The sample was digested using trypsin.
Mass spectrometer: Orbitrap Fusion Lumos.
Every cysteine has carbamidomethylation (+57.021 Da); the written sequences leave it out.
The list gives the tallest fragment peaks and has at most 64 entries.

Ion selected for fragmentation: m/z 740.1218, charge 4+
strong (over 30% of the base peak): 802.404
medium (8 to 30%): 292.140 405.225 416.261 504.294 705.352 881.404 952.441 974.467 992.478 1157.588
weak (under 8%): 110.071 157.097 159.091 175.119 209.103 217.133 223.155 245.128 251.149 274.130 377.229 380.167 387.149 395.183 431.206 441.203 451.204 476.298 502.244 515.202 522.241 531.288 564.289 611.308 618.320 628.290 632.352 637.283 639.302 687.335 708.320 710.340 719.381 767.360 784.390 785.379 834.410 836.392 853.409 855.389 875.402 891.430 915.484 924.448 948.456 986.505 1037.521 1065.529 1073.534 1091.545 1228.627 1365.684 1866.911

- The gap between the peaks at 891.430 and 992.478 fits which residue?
  Observed 101.048, residue mass 101.048, matched to threonine (T).

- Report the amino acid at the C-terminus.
  Arginine (R).

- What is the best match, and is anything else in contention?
  GPHLVQSDGTVPFWAHAGNAIPSSDQIR
Reliability: very high

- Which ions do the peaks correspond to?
  110.07: imm. H; 159.09: imm. W; 175.12: y1; 209.10: internal AH; 217.13: internal PF-CO; 223.16: internal HL-CO; 245.13: internal PF; 251.15: internal HL; 274.13: b3-H2O; 292.14: b3; 377.23: a4; 380.17: internal HAGN; 387.15: internal PSSD; 395.18: internal WAH; 405.23: b4; 416.26: y3; 431.21: internal PFW; 476.30: a5; 502.24: internal PFWA; 504.29: b5; 531.29: y4; 618.32: y5; 628.29: internal PSSDQI; 632.35: b6; 639.30: internal PFWAH; 687.34: y6-H2O; 705.35: y6; 710.34: internal PFWAHA; 719.38: b7; 784.39: y7-H2O; 785.38: y7-NH3; 802.40: y7; 834.41: b8; 891.43: b9; 915.48: y8; 974.47: b10-H2O; 992.48: b10; 1073.53: b11-H2O; 1091.55: b11; 1157.59: y11; 1228.63: y12; 1365.68: y13; 1866.91: y17